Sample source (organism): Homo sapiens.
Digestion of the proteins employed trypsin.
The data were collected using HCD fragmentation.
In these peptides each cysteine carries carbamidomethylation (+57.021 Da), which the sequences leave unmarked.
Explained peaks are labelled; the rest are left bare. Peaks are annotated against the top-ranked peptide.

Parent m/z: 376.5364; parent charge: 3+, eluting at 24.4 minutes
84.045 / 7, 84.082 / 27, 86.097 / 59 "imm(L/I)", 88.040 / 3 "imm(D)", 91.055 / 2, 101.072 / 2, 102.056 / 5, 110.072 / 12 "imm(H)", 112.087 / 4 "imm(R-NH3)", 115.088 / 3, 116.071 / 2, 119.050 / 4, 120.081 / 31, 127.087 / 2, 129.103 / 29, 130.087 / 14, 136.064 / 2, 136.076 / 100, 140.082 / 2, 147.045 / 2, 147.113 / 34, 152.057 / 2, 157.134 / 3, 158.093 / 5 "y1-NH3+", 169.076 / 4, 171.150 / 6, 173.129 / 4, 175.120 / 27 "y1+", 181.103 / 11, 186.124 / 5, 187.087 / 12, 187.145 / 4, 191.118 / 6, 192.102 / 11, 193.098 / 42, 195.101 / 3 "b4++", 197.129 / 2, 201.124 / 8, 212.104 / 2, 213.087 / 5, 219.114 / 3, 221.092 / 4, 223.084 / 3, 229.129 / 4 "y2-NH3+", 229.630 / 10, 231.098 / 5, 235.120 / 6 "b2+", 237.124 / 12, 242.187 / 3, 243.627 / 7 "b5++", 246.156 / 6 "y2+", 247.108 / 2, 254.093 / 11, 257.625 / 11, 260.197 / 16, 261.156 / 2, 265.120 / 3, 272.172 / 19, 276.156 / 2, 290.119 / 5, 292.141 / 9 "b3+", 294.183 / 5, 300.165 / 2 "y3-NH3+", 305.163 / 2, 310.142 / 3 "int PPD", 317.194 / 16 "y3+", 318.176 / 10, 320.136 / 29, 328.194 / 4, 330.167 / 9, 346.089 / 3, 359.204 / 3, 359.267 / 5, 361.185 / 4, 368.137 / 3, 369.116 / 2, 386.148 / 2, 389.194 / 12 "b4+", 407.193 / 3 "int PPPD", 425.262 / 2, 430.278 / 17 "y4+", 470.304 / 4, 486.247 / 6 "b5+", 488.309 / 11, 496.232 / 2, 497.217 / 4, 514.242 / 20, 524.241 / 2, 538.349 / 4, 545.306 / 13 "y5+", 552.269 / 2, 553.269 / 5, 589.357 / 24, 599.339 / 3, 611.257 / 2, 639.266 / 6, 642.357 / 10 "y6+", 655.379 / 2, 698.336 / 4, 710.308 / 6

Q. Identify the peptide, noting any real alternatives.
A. PHGPPPDLAAR
Confidence: near certain, 99%

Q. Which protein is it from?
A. UDP-N-acetylhexosamine pyrophosphorylase-like protein 1 (UAP1L1, Q3KQV9), residues 60 to 70.

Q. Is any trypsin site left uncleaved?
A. Count: 0.

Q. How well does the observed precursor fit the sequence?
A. That is an error of -0.9 ppm, since the calculated m/z is 376.5367.